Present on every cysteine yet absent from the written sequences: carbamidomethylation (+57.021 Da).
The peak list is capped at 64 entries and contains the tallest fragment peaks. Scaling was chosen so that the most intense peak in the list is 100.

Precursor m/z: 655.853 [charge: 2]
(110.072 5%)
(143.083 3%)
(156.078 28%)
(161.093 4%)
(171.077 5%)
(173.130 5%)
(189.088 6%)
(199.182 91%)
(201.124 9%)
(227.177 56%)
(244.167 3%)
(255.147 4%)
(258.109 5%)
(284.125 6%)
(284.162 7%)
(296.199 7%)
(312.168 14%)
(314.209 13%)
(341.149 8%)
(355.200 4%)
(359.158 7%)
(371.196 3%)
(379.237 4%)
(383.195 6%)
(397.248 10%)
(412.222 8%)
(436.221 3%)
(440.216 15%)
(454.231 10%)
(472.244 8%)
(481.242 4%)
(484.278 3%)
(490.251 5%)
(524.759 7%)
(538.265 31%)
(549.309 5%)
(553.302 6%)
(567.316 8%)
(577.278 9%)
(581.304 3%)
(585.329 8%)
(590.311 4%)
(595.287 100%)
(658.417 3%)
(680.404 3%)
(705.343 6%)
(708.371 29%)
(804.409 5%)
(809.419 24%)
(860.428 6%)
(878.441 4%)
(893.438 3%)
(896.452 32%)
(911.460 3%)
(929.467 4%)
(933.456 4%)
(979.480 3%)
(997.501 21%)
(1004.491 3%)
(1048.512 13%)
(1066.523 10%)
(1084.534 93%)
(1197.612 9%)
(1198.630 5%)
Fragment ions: 595.29 (y_6+); 1084.53 (y_11+); 199.18 (a_2+); 227.18 (b_2+); 896.45 (y_9+); 538.27 (y_5+); 708.37 (y_7+); 156.08 (y_1+); 809.42 (y_8+); 997.50 (y_10+); 312.17 (y_3+); 314.21 (b_3+); 397.25 (b_4-H2O+); 1066.52 (y_11-H2O+); 201.12 (internal-LS); 577.28 (y_6-H2O+); 1197.61 (y_12+); 341.15 (internal-GPEG); 585.33 (b_6-H2O+); 296.20 (b_3-H2O+); 189.09 (internal-ST); 284.13 (internal-GPE); 383.20 (internal-PEGV); 173.13 (internal-LS-CO); 110.07 (imm H); 490.25 (y_10-H2O++); 171.08 (internal-ST-H2O); 878.44 (y_9-H2O+); 590.31 (y_12-H2O++); 161.09 (internal-ST-CO); 255.15 (y_2+); 484.28 (b_5-H2O+)
Call: ILSTSTIGPEGVH, 99%
PTMs: none
Molecular formula: C57H95N15O20
Theoretical neutral mass: 1309.6878 Da
Explained intensity: 79%

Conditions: Biological source: Homo sapiens. Fragmentation | HCD.